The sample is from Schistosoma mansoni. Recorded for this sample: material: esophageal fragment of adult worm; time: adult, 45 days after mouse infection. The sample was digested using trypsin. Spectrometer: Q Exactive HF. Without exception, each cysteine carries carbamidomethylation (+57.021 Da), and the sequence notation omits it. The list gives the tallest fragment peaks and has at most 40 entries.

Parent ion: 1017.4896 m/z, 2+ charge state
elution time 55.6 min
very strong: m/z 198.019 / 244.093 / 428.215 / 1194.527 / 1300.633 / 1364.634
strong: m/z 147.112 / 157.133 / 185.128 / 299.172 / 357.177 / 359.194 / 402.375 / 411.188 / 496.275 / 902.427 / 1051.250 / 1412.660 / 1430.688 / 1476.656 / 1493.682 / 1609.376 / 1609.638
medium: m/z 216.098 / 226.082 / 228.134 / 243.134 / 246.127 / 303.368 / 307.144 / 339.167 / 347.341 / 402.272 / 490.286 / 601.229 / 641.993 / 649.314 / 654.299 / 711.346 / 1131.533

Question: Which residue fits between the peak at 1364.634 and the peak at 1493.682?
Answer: The gap amounts to 129.048; the matching residue is glutamate (E) at residue mass 129.043.

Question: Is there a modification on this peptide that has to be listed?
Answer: Yes: oxidation on M12.

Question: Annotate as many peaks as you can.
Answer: y1 at 147.11 | a2 at 157.13 | b2 at 185.13 | b3 at 299.17 | internal-LNE-H2O at 339.17 | internal-LNE at 357.18 | y3-H2O at 359.19 | b4-NH3 at 411.19 | b4 at 428.22 | y4 at 490.29 | y11++ at 654.30 | y10 at 1194.53 | y12-CH4SO at 1300.63 | y12 at 1364.63 | y13-NH3 at 1476.66 | y13 at 1493.68

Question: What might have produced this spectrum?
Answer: ALNEIEGLNNAM(ox)EEIETK
Assignment confidence: secure

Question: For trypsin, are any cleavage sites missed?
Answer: Zero.

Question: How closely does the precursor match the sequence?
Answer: From the calculated m/z, 1017.4884, an error of +1.2 ppm follows.